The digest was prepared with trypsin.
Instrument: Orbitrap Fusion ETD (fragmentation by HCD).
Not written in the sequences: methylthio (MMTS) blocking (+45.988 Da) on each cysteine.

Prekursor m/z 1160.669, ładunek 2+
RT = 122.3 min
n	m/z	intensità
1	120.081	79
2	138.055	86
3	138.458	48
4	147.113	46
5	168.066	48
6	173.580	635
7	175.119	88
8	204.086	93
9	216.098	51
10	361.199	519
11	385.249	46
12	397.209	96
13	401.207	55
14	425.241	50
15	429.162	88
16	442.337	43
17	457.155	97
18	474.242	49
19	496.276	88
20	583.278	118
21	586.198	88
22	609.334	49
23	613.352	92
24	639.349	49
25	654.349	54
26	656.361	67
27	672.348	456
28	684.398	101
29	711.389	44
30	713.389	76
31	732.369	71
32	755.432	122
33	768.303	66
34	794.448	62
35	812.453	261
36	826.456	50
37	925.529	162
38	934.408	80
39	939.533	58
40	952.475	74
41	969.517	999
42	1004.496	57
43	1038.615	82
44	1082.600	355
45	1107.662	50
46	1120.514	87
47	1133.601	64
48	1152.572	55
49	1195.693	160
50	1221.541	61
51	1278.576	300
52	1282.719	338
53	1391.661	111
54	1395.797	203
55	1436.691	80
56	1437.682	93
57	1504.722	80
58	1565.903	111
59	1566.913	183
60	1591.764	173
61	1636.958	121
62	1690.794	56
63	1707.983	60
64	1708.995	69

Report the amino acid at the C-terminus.
That is arginine (R).

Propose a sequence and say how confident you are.
1. ALVTEVAAGLLSLLPTVPVDWR, 0.99

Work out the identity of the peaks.
969.517 y8, 361.199 y2, 672.348 y5, 1082.600 y9, 1282.719 y11, 812.453 b9, 1395.797 y12, 1566.913 y14 13C, 925.529 b10, 1195.693 y10, 755.432 b8, 1636.958 y15, 1565.903 y14, 684.398 b7, 613.352 b6, 175.119 y1, 496.276 b5-H2O, 1038.615 b11, 1708.995 y16 13C, 794.448 b9-H2O, 1707.983 y16, 385.249 b4
Likely also present: FSGNLLVSLLGTWSDTSSGGPAR, 2+, precursor 1161.59. Ions: 732.369 y8, 1278.576 y13, 1391.661 y14, 1591.764 y16